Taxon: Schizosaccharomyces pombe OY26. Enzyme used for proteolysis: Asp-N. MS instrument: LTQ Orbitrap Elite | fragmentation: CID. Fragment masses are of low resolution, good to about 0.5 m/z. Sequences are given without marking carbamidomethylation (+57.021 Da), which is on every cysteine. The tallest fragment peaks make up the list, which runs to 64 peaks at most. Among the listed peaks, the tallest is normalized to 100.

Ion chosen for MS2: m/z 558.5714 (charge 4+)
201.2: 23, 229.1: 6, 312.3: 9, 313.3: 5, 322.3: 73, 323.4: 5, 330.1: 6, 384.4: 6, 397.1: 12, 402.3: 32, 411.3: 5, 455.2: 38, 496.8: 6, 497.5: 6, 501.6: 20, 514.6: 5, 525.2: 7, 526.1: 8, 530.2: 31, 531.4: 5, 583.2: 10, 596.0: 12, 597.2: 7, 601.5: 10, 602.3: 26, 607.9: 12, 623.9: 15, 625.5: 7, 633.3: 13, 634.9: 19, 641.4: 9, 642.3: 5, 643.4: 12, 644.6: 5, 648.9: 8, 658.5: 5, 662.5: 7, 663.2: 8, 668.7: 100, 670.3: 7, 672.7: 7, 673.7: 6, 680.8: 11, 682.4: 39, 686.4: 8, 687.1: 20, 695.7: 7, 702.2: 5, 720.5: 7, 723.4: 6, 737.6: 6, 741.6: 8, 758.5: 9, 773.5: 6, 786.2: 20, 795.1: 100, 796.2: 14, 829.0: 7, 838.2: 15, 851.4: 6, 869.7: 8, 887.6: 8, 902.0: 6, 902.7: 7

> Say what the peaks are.
y18+++ at 668.7, b14++ at 795.1, y6++ at 322.3, y12+++ at 455.2, y4 at 402.3, y5 at 530.2, a2 at 201.2, y15++ at 838.2, y11++ at 633.3, y6 at 643.4, y7 at 758.5, y8 at 887.6, b6 at 670.3, y16++ at 902.0, b3 at 330.1, b7-H2O at 723.4, b2 at 229.1, y5 iso1 at 531.4, b4-H2O at 411.3, y6 iso1 at 644.6

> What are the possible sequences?
DLTVKLAKPTNYEDIKAAIK
Est. probability: 99%

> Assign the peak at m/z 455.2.
The peak at m/z 455.2 is y12+++: the last 12 residues (PTNYEDIKAAIK), charge 3+.